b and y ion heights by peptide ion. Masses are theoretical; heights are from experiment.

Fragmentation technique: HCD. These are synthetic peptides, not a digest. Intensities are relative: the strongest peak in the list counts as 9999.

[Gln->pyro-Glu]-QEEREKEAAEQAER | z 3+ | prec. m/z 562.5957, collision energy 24
175.119 (Intensität 6498)(y1) 241.082 (Intensität 1600)(b2) 352.172 (Intensität 1600)(y6++) 375.199 (Intensität 5400)(y3) 452.212 (Intensität 1800)(y8++)
456.707 (Intensität 9599)(b7++) 492.225 (Intensität 9999)(b8++) 503.257 (Intensität 9599)(y4) 516.259 (Intensität 1700)(y9++) 527.744 (Intensität 7797)(b9++)
592.265 (Intensität 7597)(b10++) 632.300 (Intensität 9301)(y5) 655.268 (Intensität 2400)(b5) 656.294 (Intensität 2500)(b11++) 703.337 (Intensität 9198)(y6)
756.334 (Intensität 6699)(b13++) 774.374 (Intensität 6298)(y7) 783.363 (Intensität 4599)(b6)

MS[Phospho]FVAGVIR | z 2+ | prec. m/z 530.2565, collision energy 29
175.119 (Intensität 800)(y1) 288.203 (Intensität 500)(y2) 299.046 (Intensität 1000)(b2) 307.703 (Intensität 300)(y6++) 387.271 (Intensität 400)(y3)
444.293 (Intensität 4099)(y4) 446.115 (Intensität 300)(b3) 515.330 (Intensität 9999)(y5) 614.398 (Intensität 5000)(y6) 761.467 (Intensität 2300)(y7)
928.465 (Intensität 800)(y8)

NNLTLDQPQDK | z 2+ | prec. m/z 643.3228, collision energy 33
147.113 (Intensität 1000)(y1) 229.093 (Intensität 9301)(b2) 262.140 (Intensität 1200)(y2) 342.177 (Intensität 3501)(b3) 390.198 (Intensität 400)(y3)
443.225 (Intensität 800)(b4) 487.251 (Intensität 9999)(y4) 615.310 (Intensität 1999)(y5) 730.337 (Intensität 3100)(y6) 799.394 (Intensität 200)(b7)
843.421 (Intensität 3601)(y7) 944.468 (Intensität 6699)(y8) 1057.552 (Intensität 2099)(y9)

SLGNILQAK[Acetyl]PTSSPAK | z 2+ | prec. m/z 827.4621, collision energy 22
147.113 (Intensität 300)(y1) 201.123 (Intensität 500)(b2) 315.203 (Intensität 1899)(y3) 372.188 (Intensität 1600)(b4) 402.235 (Intensität 1000)(y4)
485.272 (Intensität 3798)(b5) 489.267 (Intensität 600)(y5) 528.788 (Intensität 100)(y10++) 585.330 (Intensität 500)(y11++) 590.314 (Intensität 200)(y6)
598.356 (Intensität 1899)(b6) 641.872 (Intensität 300)(y12++) 687.367 (Intensität 9999)(y7) 698.893 (Intensität 400)(y13++) 718.891 (Intensität 400)(b14++)
726.414 (Intensität 1600)(b7) 727.404 (Intensität 2800)(y14++) 783.946 (Intensität 100)(y15++) 797.452 (Intensität 1700)(b8) 857.473 (Intensität 5297)(y8)
928.510 (Intensität 6298)(y9) 967.557 (Intensität 3401)(b9) 1056.568 (Intensität 7201)(y10) 1165.658 (Intensität 200)(b11) 1169.652 (Intensität 8700)(y11)
1252.690 (Intensität 400)(b12) 1282.737 (Intensität 1100)(y12) 1339.722 (Intensität 700)(b13) 1453.801 (Intensität 300)(y14) 1507.812 (Intensität 200)(b15)

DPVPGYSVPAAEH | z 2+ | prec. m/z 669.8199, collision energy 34
156.077 (Intensität 3000)(y1) 213.087 (Intensität 5698)(b2) 285.119 (Intensität 900)(y2) 312.155 (Intensität 2199)(b3) 356.156 (Intensität 1000)(y3)
409.208 (Intensität 100)(b4) 427.194 (Intensität 400)(y4) 514.246 (Intensität 1700)(y10++) 524.246 (Intensität 9999)(y5) 623.315 (Intensität 600)(y6)
710.347 (Intensität 700)(y7) 873.410 (Intensität 500)(y8) 930.432 (Intensität 800)(y9) 1027.484 (Intensität 2199)(y10)

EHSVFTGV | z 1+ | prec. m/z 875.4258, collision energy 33
175.108 (Intensität 200)(y2) 267.109 (Intensität 9999)(b2) 276.155 (Intensität 700)(y3) 354.141 (Intensität 8100)(b3) 423.224 (Intensität 400)(y4)
453.209 (Intensität 2800)(b4) 600.278 (Intensität 1400)(b5) 701.325 (Intensität 400)(b6) 746.383 (Intensität 300)(y7) 758.347 (Intensität 200)(b7)

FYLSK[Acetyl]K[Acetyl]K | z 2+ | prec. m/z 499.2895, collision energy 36
147.113 (Intensität 500)(y1) 311.139 (Intensität 2800)(b2) 317.218 (Intensität 7997)(y2) 344.224 (Intensität 400)(y5++) 487.324 (Intensität 3401)(y3)
574.356 (Intensität 9101)(y4) 687.440 (Intensität 9999)(y5) 850.503 (Intensität 2199)(y6)

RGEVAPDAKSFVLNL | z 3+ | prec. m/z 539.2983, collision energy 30
132.102 (Intensität 4099)(y1) 246.145 (Intensität 3401)(y2) 257.143 (Intensität 200)(b5++) 343.172 (Intensität 1100)(b3) 442.241 (Intensität 4299)(b4)
462.749 (Intensität 300)(b9++) 503.782 (Intensität 200)(y9++) 506.265 (Intensität 900)(b10++) 513.278 (Intensität 9999)(b5) 552.308 (Intensität 200)(y10++)
579.799 (Intensität 1600)(b11++) 610.331 (Intensität 200)(b6) 629.333 (Intensität 1999)(b12++) 637.361 (Intensität 100)(y12++) 685.875 (Intensität 900)(b13++)
725.358 (Intensität 2900)(b7) 742.896 (Intensität 900)(b14++) 796.395 (Intensität 2800)(b8) 924.490 (Intensität 1300)(b9) 1011.522 (Intensität 100)(b10)
1103.609 (Intensität 100)(y10)

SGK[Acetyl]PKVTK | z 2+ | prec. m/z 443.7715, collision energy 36
145.061 (Intensität 1600)(b2) 147.113 (Intensität 5698)(y1) 248.160 (Intensität 3798)(y2) 315.166 (Intensität 6601)(b3) 347.229 (Intensität 3798)(y3)
371.745 (Intensität 1100)(y6++) 400.255 (Intensität 300)(y7++) 475.324 (Intensität 900)(y4) 572.377 (Intensität 9999)(y5) 639.382 (Intensität 1200)(b6)
740.430 (Intensität 1000)(b7) 742.482 (Intensität 400)(y6)

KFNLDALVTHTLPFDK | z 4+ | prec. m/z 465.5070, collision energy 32
147.113 (Intensität 3701)(y1) 253.634 (Intensität 600)(y4++) 262.140 (Intensität 4299)(y2) 276.171 (Intensität 900)(b2) 309.666 (Intensität 1000)(b5++)
320.171 (Intensität 600)(y8+++) 345.184 (Intensität 1600)(b6++) 390.214 (Intensität 6699)(b3) 409.208 (Intensität 1500)(y3) 429.229 (Intensität 8500)(y7++)
451.261 (Intensität 1100)(b8++) 479.753 (Intensität 7201)(y8++) 503.298 (Intensität 5000)(b4) 506.261 (Intensität 9999)(y4) 529.287 (Intensität 7099)(y9++)
585.830 (Intensität 2300)(y10++) 618.325 (Intensität 5497)(b5) 619.345 (Intensität 3501)(y5) 621.348 (Intensität 3200)(y11++) 678.862 (Intensität 400)(y12++)
689.362 (Intensität 4599)(b6) 720.393 (Intensität 6298)(y6) 802.446 (Intensität 600)(b7) 857.452 (Intensität 3000)(y7) 958.499 (Intensität 2800)(y8)
1057.568 (Intensität 900)(y9)